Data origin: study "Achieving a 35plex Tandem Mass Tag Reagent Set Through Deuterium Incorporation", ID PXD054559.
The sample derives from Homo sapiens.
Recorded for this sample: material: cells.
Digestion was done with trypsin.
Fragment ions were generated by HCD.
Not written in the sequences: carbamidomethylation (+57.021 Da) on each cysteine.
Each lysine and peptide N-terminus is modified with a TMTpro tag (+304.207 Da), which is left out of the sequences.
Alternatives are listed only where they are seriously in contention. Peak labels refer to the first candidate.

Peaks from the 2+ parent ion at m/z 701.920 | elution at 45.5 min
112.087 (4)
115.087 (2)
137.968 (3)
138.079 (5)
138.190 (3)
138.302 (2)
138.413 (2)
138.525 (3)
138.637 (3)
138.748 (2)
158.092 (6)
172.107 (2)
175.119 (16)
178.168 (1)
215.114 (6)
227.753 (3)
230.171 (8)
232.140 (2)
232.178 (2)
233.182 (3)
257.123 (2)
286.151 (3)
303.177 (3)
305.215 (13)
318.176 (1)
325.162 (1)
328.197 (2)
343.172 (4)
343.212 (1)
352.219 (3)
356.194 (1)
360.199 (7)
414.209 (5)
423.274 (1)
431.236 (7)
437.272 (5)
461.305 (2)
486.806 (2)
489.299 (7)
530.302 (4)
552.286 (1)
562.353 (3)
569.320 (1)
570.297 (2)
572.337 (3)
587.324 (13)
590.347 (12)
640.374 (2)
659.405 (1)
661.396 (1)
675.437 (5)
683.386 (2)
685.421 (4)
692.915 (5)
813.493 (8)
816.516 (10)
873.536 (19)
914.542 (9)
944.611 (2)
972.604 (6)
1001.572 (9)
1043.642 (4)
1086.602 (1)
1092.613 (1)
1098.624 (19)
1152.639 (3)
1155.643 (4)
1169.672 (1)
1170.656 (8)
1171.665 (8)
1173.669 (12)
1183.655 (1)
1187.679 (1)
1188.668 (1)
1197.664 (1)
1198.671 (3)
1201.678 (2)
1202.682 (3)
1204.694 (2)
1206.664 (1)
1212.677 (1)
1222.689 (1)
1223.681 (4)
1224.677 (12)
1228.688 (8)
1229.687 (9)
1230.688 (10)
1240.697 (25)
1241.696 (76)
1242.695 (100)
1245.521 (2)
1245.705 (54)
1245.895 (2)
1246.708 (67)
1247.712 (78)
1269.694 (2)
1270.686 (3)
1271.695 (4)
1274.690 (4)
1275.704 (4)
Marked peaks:
- 175.119: y1 +R
- 232.140: y2 +G
- 303.177: y3 +A
- 360.199: y4 +G
- 431.236: y5 +A
- 530.302: y6 +V
- 587.324: y7 +G
- 813.493: y9 +II
- 914.542: y10 +T
- 1001.572: y11 +S
- 489.299: b2 +PS
- 590.347: b3 +T
- 816.516: b5 +II
- 873.536: b6 +G
- 972.604: b7 +V
- 1043.642: b8 +A
- 158.092: y1-NH3
- 215.114: y2-NH3
- 286.151: y3-NH3
- 343.172: y4-NH3
- 414.209: y5-NH3
- 570.297: y7-NH3
- 683.386: y8-NH3
- 572.337: b3-H2O
- 685.421: b4-H2O
- 461.305: a2
- 562.353: a3
- 944.611: a7
- 692.915: parent-H2O(2+)
- 257.123: int. AGAG
- 112.087: imm R-NH3
- 305.215: whole tag
Sequences that fit:
#1 PSTIIGVAGAGR, probability 99%
Modifications: only the fixed ones
Chemical formula: C55[13C]7H108N16[15N]2O18
Share of listed intensity explained: 24%
Protein match: NAD-dependent malic enzyme, mitochondrial (ME2, P23368)
Location: 386-397
Observed mass: 1401.825 Da